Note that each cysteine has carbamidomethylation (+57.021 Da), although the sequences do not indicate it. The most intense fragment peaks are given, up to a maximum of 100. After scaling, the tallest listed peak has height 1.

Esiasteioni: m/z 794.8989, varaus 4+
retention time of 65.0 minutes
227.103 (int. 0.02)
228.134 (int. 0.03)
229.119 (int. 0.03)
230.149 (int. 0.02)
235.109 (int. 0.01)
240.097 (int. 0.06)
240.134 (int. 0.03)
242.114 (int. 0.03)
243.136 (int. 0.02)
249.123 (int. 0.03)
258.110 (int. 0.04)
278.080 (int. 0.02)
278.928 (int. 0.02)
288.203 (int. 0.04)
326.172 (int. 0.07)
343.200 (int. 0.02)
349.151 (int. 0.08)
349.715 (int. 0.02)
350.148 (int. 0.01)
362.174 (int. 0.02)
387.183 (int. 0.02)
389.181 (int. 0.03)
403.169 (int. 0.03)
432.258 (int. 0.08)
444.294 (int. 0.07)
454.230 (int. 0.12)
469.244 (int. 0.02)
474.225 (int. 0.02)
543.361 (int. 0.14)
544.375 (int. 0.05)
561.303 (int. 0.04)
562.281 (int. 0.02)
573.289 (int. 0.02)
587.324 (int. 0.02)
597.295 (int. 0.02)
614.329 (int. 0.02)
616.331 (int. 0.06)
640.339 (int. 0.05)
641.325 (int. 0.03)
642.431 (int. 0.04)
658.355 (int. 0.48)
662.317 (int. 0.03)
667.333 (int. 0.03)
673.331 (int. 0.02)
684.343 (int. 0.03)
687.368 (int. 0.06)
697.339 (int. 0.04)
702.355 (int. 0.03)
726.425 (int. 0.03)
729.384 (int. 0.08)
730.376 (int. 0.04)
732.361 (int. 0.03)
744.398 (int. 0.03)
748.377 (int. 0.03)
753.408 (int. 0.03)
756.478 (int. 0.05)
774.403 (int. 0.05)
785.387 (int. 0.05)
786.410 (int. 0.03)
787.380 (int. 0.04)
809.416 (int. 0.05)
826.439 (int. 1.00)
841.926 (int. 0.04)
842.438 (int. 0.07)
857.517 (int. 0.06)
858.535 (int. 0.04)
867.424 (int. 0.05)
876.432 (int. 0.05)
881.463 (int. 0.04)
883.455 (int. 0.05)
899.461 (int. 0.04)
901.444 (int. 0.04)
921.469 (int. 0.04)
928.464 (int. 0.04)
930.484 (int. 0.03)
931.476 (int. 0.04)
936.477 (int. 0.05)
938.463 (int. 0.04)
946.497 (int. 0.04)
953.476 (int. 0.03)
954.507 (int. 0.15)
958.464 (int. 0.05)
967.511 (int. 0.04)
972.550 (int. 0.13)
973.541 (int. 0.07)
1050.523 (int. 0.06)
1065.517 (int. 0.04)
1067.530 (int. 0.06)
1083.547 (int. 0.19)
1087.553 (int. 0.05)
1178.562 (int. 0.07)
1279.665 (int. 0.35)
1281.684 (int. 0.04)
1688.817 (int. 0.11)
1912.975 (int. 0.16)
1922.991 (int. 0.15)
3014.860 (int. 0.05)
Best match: TKASEVASFEQVDVSATFPVEQPAPESGLR (firm, 99%)
Chemical formula: C139H218N36O49
Precursor mass error: -0.3 ppm
Share of listed intensity explained: 55%
Bonds covered: 16 of 29
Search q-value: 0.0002
Protein match: Large ribosomal subunit protein eL13 (RPL13, O59931)
Neutral mass: 3175.566 Da
Matched peaks:
- y2, 288.203
- y4, 432.258
- y5, 561.303
- y6, 658.355
- y7, 729.384
- y8, 826.439
- y9, 954.507
- y10, 1083.547
- y12, 1279.665
- y12²⁺, 640.339
- b2, 230.149
- b6, 616.331
- b7, 687.368
- b8, 774.403
- b9, 921.469
- b10, 1050.523
- b11, 1178.562
- y6-NH3, 641.325
- y8-NH3, 809.416
- y9-H2O, 936.477
- y9-NH3²⁺, 469.244
- y10-H2O, 1065.517
- b17-NH3²⁺, 867.424
- PE internal, 227.103
- QV internal, 228.134
- EV internal, 229.119
- SF internal, 235.109
- EQ-H2O internal, 240.097
- TF internal, 249.123
- EQ internal, 258.110
- PVE internal, 326.172
- PVEQ internal, 454.230

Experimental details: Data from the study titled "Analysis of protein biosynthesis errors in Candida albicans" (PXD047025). Material from Candida albicans was analysed. Experimental condition: strain: T0; genotype: wild type; material: cells; medium: YPD; time: exponential phase (OD 1.0-1.5). Digestion of the proteins employed trypsin. Acquisition instrument: Q Exactive.